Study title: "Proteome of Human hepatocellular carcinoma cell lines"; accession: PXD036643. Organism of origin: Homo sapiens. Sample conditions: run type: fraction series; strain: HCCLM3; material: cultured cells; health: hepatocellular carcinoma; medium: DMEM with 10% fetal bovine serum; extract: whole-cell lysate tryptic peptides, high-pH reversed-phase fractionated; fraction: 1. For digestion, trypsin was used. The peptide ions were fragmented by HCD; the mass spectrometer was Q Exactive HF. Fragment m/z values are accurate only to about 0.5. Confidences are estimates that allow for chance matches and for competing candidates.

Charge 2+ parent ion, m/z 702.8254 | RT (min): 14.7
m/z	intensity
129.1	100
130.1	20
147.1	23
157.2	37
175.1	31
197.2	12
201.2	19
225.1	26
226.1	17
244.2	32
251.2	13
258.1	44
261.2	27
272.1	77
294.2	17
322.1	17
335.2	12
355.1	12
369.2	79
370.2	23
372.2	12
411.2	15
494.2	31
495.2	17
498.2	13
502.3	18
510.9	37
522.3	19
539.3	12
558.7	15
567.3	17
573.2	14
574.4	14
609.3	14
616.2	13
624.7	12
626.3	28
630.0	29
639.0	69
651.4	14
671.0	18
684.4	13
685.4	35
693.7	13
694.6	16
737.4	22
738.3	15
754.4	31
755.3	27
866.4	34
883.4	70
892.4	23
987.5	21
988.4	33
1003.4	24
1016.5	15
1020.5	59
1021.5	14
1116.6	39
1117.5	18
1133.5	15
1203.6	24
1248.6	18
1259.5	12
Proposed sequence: none found
Precursor neutral mass: 1403.636 Da